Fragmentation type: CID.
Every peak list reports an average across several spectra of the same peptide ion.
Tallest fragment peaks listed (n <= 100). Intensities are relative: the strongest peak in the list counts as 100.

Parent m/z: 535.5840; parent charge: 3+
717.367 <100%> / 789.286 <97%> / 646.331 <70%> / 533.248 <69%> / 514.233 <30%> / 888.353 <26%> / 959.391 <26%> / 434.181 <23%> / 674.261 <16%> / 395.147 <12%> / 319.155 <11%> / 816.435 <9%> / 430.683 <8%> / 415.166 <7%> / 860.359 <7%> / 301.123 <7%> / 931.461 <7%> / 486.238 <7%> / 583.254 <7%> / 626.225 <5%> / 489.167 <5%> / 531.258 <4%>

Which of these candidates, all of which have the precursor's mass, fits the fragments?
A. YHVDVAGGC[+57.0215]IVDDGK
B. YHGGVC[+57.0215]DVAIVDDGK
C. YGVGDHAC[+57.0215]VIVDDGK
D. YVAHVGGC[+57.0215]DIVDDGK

B
Tally of matched b and y ions: 6 for A, 15 for B, 7 for C and 5 for D.

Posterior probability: 0.99
Fragment assignments: b2 301.123; y3 319.155; b7(2+) 395.147; b4 415.166; y4 434.181; a5 486.238; b5 514.233; y5 533.248; y6 646.331; b6 674.261; y7 717.367; b7 789.286; y8 816.435; a8 860.359; b8 888.353; y9 931.461; b9 959.391